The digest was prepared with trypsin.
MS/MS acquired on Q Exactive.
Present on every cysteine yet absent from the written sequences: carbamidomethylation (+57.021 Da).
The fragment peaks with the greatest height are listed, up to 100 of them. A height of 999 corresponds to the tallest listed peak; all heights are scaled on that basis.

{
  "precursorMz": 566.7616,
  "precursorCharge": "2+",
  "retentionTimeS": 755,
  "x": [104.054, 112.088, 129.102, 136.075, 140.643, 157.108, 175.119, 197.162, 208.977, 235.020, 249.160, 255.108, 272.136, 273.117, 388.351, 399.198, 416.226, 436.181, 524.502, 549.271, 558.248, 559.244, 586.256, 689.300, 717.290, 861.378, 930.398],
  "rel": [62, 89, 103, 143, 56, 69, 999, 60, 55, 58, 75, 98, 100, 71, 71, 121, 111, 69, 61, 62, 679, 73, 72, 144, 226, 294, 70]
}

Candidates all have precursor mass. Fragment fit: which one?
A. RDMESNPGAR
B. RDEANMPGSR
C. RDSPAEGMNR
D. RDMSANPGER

Chosen: B (RDEANMPGSR). b and y ions matched to peaks: 3 for A, 7 for B, 3 for C and 3 for D.

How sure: near certain, 98%
Ion assignments: 104.054 [Imm-M]; 112.088 [Imm-R-17]; 157.108 [y1-18]; 175.119 [y1]; 255.108 [b2-17]; 272.136 [b2]; 399.198 [y4-17]; 416.226 [y4]; 436.181 [b8^2+]; 558.248 [parent-17^2+]; 586.256 [b5]; 689.300 [a6]; 717.290 [b6]; 861.378 [y8]